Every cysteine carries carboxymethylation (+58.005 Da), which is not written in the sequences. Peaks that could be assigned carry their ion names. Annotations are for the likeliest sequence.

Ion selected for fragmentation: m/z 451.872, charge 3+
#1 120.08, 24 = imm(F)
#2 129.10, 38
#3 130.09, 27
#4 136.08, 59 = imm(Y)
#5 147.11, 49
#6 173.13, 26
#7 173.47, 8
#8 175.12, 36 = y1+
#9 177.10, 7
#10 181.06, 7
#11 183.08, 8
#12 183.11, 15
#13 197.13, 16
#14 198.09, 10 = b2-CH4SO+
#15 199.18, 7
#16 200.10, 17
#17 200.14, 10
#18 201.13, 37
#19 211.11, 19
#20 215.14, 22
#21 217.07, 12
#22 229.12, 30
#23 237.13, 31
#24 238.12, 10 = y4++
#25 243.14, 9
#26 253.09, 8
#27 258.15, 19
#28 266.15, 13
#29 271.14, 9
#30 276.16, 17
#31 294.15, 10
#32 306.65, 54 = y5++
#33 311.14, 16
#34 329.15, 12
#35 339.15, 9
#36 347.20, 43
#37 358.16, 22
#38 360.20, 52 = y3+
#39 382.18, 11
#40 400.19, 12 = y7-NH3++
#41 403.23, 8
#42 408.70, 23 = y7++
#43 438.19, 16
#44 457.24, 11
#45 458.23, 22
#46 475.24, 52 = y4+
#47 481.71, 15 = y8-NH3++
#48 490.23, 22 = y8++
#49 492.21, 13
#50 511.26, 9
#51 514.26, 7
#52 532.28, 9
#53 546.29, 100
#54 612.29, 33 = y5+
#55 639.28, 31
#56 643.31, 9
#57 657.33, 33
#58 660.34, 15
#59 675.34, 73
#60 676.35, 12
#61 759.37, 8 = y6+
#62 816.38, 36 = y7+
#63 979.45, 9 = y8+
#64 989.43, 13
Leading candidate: M[Oxidation]NLYGFHDGQR (confident)
Modified residues: oxidation on M1; Chemical formula: C58H84N18O18S; Theoretical neutral mass: 1352.5932 Da; Cleavages seen: 7 of 10; Residues the ladder does not order: M1-L3, G9-Q10

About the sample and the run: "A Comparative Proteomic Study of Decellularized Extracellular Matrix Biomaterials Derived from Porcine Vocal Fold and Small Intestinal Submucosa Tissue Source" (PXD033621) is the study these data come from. Source organism: Sus scrofa. Recorded for this sample: material: small intestinal submucosa; treatment: decellularized (commercial). Peptides were produced with trypsin as the protease. These spectra were measured on Orbitrap Fusion.